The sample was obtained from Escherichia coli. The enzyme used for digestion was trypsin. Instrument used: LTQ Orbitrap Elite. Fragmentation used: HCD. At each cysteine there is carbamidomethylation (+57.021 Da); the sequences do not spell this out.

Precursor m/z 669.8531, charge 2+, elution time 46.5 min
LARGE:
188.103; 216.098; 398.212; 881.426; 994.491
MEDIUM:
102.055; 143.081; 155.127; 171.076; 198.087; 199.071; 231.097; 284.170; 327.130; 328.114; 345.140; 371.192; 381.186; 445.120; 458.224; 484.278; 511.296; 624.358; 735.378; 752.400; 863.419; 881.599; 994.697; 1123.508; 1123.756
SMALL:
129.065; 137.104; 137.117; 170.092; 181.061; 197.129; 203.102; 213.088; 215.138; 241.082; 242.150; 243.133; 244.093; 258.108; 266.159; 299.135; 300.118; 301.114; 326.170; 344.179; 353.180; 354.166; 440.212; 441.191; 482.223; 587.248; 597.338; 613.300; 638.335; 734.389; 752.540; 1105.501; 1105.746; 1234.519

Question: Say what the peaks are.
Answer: 216.098 is b2, 398.212 is y3, 188.103 is a2, 511.296 is y4, 345.140 is b3, 327.130 is b3-H2O, 198.087 is b2-H2O, 371.192 is internal-LEQ, 328.114 is b3-NH3, 102.055 is imm. E, 284.170 is y2, 231.097 is internal-TE, 484.278 is internal-LEQL, 155.127 is y1, 381.186 is y3-NH3, 199.071 is b2-NH3, 458.224 is b4, 258.108 is internal-EQ, 243.133 is internal-EL, 266.159 is y2-H2O, 353.180 is internal-LEQ-H2O, 215.138 is internal-EL-CO, 440.212 is b4-H2O, 203.102 is internal-TE-CO, 213.088 is internal-TE-H2O, 242.150 is internal-QL, 137.117 is y1-H2O, 244.093 is internal-NE, 326.170 is internal-TEL-H2O, 344.179 is internal-TEL

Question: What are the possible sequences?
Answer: NTELEQLINEK(+8.01) [99%]

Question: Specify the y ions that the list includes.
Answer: y1, y2, y3 and y4.